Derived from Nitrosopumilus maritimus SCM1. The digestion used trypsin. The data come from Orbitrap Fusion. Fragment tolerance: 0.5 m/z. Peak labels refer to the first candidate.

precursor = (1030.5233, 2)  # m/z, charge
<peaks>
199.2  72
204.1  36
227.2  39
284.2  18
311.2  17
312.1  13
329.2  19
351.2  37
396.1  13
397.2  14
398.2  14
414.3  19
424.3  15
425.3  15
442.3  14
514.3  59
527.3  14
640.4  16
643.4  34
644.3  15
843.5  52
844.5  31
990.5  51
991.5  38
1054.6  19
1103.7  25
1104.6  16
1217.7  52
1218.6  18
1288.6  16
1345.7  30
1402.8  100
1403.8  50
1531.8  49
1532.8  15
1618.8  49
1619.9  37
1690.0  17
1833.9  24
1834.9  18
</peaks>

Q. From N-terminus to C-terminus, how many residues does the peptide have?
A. It has 20 residues.

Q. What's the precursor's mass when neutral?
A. Mass (neutral) 2059.032 Da, computed as (m/z − 1.00728) × 2.

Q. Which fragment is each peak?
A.
- 204.1: y2+
- 351.2: y3+
- 514.3: y4+
- 643.4: y5+
- 990.5: y8+
- 1103.7: y9+
- 1217.7: y10+
- 1288.6: y11+
- 1345.7: y12+
- 1402.8: y13+
- 1531.8: y14+
- 1618.8: y15+
- 1690.0: y16+
- 1833.9: y18+
- 227.2: b2+
- 284.2: b3+
- 442.3: b5+
- 424.3: b5-H2O+
- 425.3: b5-NH3+
- 640.4: b7-H2O+
- 199.2: a2+
- 414.3: a5+
- 843.5: y7+ or b10+
- 644.3: y5+ isotope
- 991.5: y8+ isotope
- 1104.6: y9+ isotope
- 1218.6: y10+ isotope
- 1403.8: y13+ isotope
- 1532.8: y14+ isotope
- 1619.9: y15+ isotope
- 1834.9: y18+ isotope

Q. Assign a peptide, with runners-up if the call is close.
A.
#1 IIGSASEGGANLFSLEYFGK - confident